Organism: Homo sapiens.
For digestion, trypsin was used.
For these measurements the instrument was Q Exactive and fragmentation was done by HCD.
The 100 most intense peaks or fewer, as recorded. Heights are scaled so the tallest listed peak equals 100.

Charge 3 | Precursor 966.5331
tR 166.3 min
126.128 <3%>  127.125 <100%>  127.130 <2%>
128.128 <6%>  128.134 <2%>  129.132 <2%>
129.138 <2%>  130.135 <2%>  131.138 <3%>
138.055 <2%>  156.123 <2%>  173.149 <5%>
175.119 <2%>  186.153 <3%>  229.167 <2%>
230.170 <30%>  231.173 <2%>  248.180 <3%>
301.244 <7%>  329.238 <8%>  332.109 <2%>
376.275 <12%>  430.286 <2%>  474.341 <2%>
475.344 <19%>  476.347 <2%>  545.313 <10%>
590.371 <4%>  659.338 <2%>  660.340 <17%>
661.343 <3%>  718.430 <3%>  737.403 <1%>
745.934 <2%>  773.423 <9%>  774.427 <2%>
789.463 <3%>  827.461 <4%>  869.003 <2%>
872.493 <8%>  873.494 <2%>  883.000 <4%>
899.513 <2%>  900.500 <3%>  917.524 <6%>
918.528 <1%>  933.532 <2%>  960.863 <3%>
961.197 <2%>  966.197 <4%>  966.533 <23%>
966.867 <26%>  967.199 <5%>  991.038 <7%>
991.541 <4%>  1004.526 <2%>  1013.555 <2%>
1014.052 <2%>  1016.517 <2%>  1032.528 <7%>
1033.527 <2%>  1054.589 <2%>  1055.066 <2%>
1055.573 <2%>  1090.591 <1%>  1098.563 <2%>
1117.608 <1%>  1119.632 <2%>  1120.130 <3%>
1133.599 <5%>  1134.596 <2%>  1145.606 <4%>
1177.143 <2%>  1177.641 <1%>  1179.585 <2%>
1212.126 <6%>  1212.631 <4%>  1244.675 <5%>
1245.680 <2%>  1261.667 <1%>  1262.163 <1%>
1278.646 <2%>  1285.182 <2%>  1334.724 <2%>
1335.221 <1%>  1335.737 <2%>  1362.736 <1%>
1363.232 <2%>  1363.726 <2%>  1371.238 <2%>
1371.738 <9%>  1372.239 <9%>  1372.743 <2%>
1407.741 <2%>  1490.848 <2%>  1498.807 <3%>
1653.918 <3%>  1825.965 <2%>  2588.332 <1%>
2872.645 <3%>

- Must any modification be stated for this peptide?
  Yes, this peptide carries a TMT 6/10/11-plex tag on the N-terminus, carbamidomethylation on C7, a TMT 6/10/11-plex tag on K11 and a TMT 6/10/11-plex tag on K19.

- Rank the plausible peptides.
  {"(+229.16)-VTDDLVC(+57.02)LVYK(+229.16)TDQAQDVK(+229.16)": "99%"}

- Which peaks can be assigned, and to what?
  126.128 is reporter, 127.125 is reporter, 127.130 is reporter, 128.128 is reporter, 128.134 is reporter, 129.132 is reporter, 129.138 is reporter, 130.135 is reporter, 131.138 is reporter, 230.170 is tag ion, 231.173 is tag ion 13C, 301.244 is a1, 329.238 is b1, 332.109 is int. TDD, 376.275 is y1, 430.286 is b2, 475.344 is y2, 476.347 is y2 13C, 545.313 is b3, 590.371 is y3, 660.340 is b4, 661.343 is b4 13C, 718.430 is y4, 737.403 is int. YK(+229.16)TD, 745.934 is y9 2+, 773.423 is b5, 774.427 is b5 13C, 789.463 is y5, 827.461 is y10 2+, 872.493 is b6, 873.494 is b6 13C, 883.000 is b11 2+, 899.513 is y6-H2O, 900.500 is y6-NH3, 917.524 is y6, 918.528 is y6 13C, 933.532 is b12 2+, 960.863 is precursor-NH3 3+, 961.197 is precursor-NH3 3+ 13C, 966.533 is precursor 3+, 966.867 is precursor 3+ 13C, 967.199 is precursor 3+ 13C2, 991.038 is b13 2+, 991.541 is b13 2+ 13C, 1004.526 is a7, 1013.555 is y13 2+, 1014.052 is y13 2+ 13C, 1032.528 is b7, 1033.527 is b7 13C, 1055.066 is b14 2+, 1055.573 is b14 2+ 13C, 1090.591 is b15 2+, 1117.608 is a8, 1119.632 is y15 2+, 1120.130 is y15 2+ 13C, 1133.599 is y8, 1134.596 is y8 13C, 1145.606 is b8, 1177.143 is y16 2+, 1177.641 is y16 2+ 13C, 1212.126 is b17 2+, 1212.631 is b17 2+ 13C, 1244.675 is b9, 1245.680 is b9 13C, 1261.667 is b18 2+, 1262.163 is b18 2+ 13C, 1285.182 is y18 2+, 1407.741 is b10, 1490.848 is y9, 1653.918 is y10

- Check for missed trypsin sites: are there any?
  The count is 1, after K11.